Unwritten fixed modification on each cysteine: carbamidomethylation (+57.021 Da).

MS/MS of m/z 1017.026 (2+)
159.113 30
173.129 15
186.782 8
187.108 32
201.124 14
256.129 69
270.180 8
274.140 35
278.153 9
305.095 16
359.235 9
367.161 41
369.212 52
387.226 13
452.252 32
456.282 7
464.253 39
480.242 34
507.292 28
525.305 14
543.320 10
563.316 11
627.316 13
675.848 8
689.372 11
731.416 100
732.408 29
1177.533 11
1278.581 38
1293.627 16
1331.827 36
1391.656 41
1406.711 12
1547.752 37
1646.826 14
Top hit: SVSIVGVLTDDTDPAVSVMK (secure, 99%)
Mods: none; Formula: C87H149N21O32S; Intensity explained: 66%; Bond coverage: 12 of 19; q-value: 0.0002; Species: Sordaria macrospora; Order not shown by the fragments: S1-V2, D10-D13, P14-A15, S17-V18, M19-K20
Labelled peaks:
| m/z | ion |
|---|---|
| 278.153 | y2 |
| 464.253 | y4 |
| 563.316 | y5 |
| 731.416 | y7 |
| 1177.533 | y11 |
| 1278.581 | y12 |
| 1391.656 | y13 |
| 1547.752 | y15 |
| 1646.826 | y16 |
| 187.108 | b2 |
| 274.140 | b3 |
| 387.226 | b4 |
| 543.320 | b6 |
| 256.129 | b3-H2O |
| 369.212 | b4-H2O |
| 525.305 | b6-H2O |
| 159.113 | a2 |
| 173.129 | SI-CO internal |
| 201.124 | SI internal |
| 270.180 | IVG internal |

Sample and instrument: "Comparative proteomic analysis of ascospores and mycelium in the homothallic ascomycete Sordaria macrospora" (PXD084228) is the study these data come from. Taxon: Sordaria macrospora. The sample: genotype: wild type; medium: SWG medium. Digestion of the proteins employed trypsin. Precursors were fragmented using HCD; instrument: Q Exactive HF.